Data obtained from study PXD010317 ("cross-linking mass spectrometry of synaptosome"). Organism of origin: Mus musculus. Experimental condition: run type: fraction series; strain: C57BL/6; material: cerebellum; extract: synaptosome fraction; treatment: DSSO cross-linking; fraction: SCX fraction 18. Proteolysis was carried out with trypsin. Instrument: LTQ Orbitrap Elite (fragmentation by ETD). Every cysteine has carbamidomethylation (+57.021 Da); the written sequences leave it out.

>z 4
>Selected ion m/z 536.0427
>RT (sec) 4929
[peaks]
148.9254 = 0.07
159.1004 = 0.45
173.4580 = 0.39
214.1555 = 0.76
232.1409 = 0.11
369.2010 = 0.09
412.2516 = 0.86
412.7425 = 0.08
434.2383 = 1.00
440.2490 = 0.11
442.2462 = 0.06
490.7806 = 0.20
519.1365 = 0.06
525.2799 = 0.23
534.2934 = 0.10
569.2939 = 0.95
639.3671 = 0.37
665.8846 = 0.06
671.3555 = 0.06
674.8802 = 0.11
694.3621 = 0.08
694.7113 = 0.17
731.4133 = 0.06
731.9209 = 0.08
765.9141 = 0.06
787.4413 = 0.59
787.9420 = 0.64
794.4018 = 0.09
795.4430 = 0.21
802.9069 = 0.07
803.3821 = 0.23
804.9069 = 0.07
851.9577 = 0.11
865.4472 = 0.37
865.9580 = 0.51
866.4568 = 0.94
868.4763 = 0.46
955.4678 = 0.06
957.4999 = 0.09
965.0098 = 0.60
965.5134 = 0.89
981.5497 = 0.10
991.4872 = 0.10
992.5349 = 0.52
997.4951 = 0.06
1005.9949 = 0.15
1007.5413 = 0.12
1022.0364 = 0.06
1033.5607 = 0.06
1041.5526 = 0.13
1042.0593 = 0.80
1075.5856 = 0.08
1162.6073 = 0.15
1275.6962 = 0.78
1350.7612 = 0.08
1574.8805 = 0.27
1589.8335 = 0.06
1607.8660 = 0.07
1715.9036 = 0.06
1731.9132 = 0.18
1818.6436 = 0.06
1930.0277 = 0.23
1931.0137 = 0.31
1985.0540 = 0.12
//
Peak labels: 159.1004 -> z1 +R | 412.2516 -> z3 +RP | 434.2383 -> z7++ | 490.7806 -> z8++ +L | 534.2934 -> z9++ +S | 639.3671 -> z11++ +LP | 674.8802 -> z12++ +A | 787.4413 -> z14++ +QP | 851.9577 -> z15++ +E | 965.0098 -> z17++ +EP | 214.1555 -> c2 +VP | 440.2490 -> c4 +EP | 569.2939 -> c5 +E | 794.4018 -> c7 +QP | 865.4472 -> c8 +A | 1075.5856 -> c10 +LP | 1162.6073 -> c11 +S | 1275.6962 -> c12 +L | 865.9580 -> c16++ | 992.5349 -> c18++ +RP | 868.4763 -> z7+H | 1574.8805 -> z14+H | 1930.0277 -> z17+H | 787.9420 -> z14++ iso1 | 866.4568 -> c16++ iso1 | 965.5134 -> z17++ iso1
Ranked matches:
- VPEPEQPALPSLDPSRRPR | 0.99
Mods: none | Chemical formula: C93H153N29O29 | Matched intensity: 71% | Source protein: Protein phosphatase 1 regulatory subunit 12C (Ppp1r12c, Q3UMT1) | Species: Mus musculus | Measured neutral mass: 2140.142 Da